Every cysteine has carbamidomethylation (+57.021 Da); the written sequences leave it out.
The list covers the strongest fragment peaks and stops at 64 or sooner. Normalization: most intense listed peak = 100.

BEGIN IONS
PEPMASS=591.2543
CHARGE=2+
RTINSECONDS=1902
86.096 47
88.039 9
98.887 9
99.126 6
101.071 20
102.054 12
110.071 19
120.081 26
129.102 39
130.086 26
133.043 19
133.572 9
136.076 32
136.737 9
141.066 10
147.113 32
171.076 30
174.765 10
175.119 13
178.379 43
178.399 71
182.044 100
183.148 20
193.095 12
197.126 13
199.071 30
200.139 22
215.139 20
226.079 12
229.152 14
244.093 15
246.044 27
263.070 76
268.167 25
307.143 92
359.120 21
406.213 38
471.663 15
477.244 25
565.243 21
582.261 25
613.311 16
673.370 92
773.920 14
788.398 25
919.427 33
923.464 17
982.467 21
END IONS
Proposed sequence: DM[Oxidation]MDPVAVCK
Certainty: secure
Modifications: oxidation on M2
Matched intensity: 40%
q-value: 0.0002
Fragment annotation:
- a_1, 88.039
- y_1-H2O, 129.102
- y_1-NH3, 130.086
- imm. C(cam), 133.043
- y_1, 147.113
- b_2-CH4SO, 199.071
- b_2, 263.070
- int PVA, 268.167
- y_2, 307.143
- y_3, 406.213
- y_4, 477.244
- y_6, 673.370
- y_7, 788.398

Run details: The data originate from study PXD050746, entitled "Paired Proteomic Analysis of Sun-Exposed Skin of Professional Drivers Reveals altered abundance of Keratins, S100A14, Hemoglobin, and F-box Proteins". Sample source (organism): Homo sapiens. Paired proteomic study of facial skin from professional drivers, whose one side of the face receives more sun through the vehicle window than the other. Each participant gave one sample from each side of the face; this dataset is the validation cohort of seven bus drivers, compared to an earlier cohort measured on another instrument. Experimental condition: material: facial skin (microdermabrasion sample). Digestion: trypsin. Mass spectrometer: Orbitrap Fusion Lumos. Fragmentation method: HCD.